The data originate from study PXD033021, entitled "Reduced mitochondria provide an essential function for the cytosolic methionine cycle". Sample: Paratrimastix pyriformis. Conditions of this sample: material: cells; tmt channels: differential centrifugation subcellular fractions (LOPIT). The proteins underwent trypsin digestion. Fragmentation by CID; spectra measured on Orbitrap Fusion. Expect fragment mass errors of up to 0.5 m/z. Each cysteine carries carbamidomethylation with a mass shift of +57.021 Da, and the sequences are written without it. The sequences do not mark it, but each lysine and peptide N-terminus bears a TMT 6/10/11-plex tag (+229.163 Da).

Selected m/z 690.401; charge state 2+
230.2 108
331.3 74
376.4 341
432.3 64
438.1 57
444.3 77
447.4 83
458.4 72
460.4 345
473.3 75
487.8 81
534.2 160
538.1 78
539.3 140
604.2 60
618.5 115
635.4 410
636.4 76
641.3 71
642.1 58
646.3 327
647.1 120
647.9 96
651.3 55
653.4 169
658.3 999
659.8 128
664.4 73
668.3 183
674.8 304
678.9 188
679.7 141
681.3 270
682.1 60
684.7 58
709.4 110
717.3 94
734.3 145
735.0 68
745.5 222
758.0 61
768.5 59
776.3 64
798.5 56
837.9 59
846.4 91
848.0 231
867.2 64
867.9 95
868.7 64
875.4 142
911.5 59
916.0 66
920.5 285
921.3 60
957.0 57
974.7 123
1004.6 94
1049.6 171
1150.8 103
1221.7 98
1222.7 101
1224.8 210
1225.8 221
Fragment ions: y1 +K at 376.4, y2 +A at 447.4, y3 +S at 534.2, y4 +T at 635.4, y5 +V at 734.3, y6 +W at 920.5, y7 +E at 1049.6, b1 +T at 331.3, b2 +E at 460.4, b3 +W at 646.3, b4 +V at 745.5, b5 +T at 846.4, b7 +SA at 1004.6, a2 at 432.3, a3 or y4-NH3 at 618.5, y5-NH3 or a4 at 717.3, prec-H2O^2 at 681.3, y4 M+1 at 636.4, y6 M+1 at 921.3
Possible sequences:
  TEWVTSAK: confident
Molecular formula: C57[13C]8H104N12[15N]2O18
Backbone bonds with an ion: 7 of 7
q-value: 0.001
Measured neutral mass: 1378.787 Da